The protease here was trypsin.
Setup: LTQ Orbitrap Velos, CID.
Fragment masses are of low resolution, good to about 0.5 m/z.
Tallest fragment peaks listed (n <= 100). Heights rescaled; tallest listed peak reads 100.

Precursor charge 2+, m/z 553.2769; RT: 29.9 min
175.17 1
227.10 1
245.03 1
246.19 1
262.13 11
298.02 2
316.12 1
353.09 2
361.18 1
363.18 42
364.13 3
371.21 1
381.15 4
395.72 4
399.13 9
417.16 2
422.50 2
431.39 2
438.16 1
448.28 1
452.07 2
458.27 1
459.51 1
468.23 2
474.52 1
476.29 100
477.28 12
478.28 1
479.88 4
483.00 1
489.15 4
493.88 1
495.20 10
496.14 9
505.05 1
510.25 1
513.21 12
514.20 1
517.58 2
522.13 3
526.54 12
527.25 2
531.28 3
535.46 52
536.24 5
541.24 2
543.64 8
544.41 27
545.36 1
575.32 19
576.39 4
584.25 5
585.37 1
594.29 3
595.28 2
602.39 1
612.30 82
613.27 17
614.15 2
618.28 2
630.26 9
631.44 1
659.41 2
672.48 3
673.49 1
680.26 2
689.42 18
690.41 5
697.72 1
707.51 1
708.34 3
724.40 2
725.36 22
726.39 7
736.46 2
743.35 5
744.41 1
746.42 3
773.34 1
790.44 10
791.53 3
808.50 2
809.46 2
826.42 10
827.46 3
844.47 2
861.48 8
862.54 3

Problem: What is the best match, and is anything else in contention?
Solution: EDATNVLTSR - very strong, 99%

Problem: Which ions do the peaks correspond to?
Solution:
476.29,y4
612.30,b6-H2O
363.18,y3
544.41,p-H2O++
725.36,b7-H2O
575.32,y5
689.42,y6
513.21,b5-H2O
477.28,y4 isotope
262.13,y2
826.42,b8-H2O
790.44,y7
399.13,b4-H2O
630.26,b6
861.48,y8
690.41,y6 isotope
743.35,b7
576.39,y5 isotope
395.72,y7++
364.13,y3 isotope
531.28,b5
862.54,y8 isotope
791.53,y7 isotope
431.39,y8++
631.44,b6 isotope
744.41,b7 isotope

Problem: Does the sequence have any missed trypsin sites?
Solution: None were missed.

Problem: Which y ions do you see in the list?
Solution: y2, y3, y4, y5, y6, y7 and y8.

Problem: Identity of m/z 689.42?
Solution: The peak at m/z 689.42 belongs to y6, i.e. the last 6 residues (NVLTSR), charge 1+.

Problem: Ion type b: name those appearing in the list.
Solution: b5, b6 and b7.